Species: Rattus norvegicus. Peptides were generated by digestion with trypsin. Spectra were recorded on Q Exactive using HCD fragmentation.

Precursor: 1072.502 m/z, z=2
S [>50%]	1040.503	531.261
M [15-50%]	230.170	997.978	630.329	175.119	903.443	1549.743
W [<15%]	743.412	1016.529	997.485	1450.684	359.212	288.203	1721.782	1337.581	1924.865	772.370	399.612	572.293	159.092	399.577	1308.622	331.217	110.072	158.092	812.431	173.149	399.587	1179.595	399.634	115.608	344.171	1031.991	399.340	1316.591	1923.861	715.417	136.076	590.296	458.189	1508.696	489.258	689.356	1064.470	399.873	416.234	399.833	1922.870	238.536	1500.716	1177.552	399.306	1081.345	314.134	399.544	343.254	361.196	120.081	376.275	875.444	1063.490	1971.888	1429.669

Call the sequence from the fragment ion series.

The precursor m/z of 1072.502 at charge 2+ translates to a neutral mass of 2142.989 Da.

y ladder from the C-terminus, baseline water + proton = 19.018:
y1 175.119: +156.101 = R
y2 361.196: +186.077 = W
y3 489.258: +128.062 = Q
MH+ minus the last y ion: 1654.74 = a stretch of undetermined residues

Starting from a proton (1.007), the b series reads from the N-terminus:
b1 359.212: +358.205 = E with the terminal +229.16
b2 416.234: +57.022 = G
b3 531.261: +115.027 = D
b4 630.329: +99.068 = V
b5 743.412: +113.083 = L/I
b6 903.443: +160.031 = C(+57.02)
b7 1016.529: +113.086 = L/I
b8 1179.595: +163.066 = Y
b9 1308.622: +129.027 = E

Joining the ladders at b 1308.622 and y 489.258: 347.12 = a stretch of undetermined residues

Sequence with mass gaps: (tmt)-EGDVLC(cam)LYE<gap 347.12>QWR. L stands for leucine or isoleucine, which have the same mass.

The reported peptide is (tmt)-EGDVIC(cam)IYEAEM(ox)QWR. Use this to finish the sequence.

347.12 = AEM(ox) (calculated 347.115)
The whole peptide comes to 2142.992 Da, against 2142.989 measured.

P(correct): 0.99
Fragment assignments: imm Y = 136.076; y1-NH3 = 158.092; imm W = 159.092; y1 = 175.119; intact tag = 230.170; a1 = 331.217; y2-NH3 = 344.171; b1 = 359.212; y2 = 361.196; b2 = 416.234; y3 = 489.258; b3 = 531.261; y4-CH4SO = 572.293; b4 = 630.329; a5 = 715.417; b5 = 743.412; y6-CH4SO = 772.370; a6 = 875.444; b6 = 903.443; b7 = 1016.529; prec-CH4SO 2+ = 1040.503; prec-H2O 2+ = 1063.490; b8 = 1179.595; b9 = 1308.622; y11-CH4SO = 1450.684; y12-CH4SO = 1549.743